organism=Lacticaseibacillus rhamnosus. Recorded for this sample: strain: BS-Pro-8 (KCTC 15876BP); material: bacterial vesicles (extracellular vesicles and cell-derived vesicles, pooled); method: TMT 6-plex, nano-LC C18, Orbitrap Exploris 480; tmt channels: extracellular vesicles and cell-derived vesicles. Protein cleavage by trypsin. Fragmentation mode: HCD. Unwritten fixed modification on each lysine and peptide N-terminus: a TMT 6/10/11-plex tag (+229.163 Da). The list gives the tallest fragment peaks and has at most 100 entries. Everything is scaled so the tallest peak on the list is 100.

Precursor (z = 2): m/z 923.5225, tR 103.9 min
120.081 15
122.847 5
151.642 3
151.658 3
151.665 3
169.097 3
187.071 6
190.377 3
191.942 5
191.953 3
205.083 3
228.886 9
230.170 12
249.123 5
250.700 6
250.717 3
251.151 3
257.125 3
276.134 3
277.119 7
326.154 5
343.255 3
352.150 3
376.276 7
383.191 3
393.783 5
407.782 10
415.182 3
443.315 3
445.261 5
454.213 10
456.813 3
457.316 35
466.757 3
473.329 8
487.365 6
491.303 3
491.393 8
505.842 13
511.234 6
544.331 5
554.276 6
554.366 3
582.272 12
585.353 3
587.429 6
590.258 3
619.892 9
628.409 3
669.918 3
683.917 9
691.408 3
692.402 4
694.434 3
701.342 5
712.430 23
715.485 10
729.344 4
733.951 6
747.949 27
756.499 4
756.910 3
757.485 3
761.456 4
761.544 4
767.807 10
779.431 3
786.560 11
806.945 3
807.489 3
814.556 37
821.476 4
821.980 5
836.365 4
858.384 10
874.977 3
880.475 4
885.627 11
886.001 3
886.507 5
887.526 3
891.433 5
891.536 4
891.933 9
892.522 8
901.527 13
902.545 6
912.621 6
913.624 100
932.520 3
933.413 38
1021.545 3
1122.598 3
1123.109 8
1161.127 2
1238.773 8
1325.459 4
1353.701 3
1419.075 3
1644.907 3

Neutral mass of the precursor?
1845.030 Da = 2 × (m/z − 1.00728).

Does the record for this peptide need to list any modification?
No, none.

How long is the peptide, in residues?
Peptide length = 13 residues.

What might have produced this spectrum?
KQVVPPMQGAFEG
Conf.: very strong

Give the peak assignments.
y2 at 205.083 | y3 at 352.150 | y8 at 836.365 | y9 at 933.413 | b1 at 587.429 | b2 at 715.485 | b3 at 814.556 | b4 at 913.624 | b6(2+) at 554.366 | b7 at 1238.773 | b7(2+) at 619.892 | b8(2+) at 683.917 | b9(2+) at 712.430 | b10(2+) at 747.949 | b11(2+) at 821.476 | b12(2+) at 886.001 | y2-18 at 187.071 | y6-18 at 590.258 | a3 at 786.560 | a4 at 885.627 | int. FE-28 at 249.123 | int. QGA at 257.125 | int. GAF at 276.134 | int. FE at 277.119 | int. PPM at 326.154 | int. PPMQ at 454.213 | int. PPMQG at 511.234 | int. PPMQGA at 582.272 | imm. F at 120.081 | intact tag at 230.170 | b11(2+)+i at 821.980 | b12(2+)+i at 886.507

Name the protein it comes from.
Probable manganese-dependent inorganic pyrophosphatase (H0N82_04695, A0A853J2F6), residues 298 to 310; the same sequence is also encoded elsewhere (other genes: 1).

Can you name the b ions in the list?
b1, b2, b3, b4, b6, b7, b8, b9, b10, b11 and b12.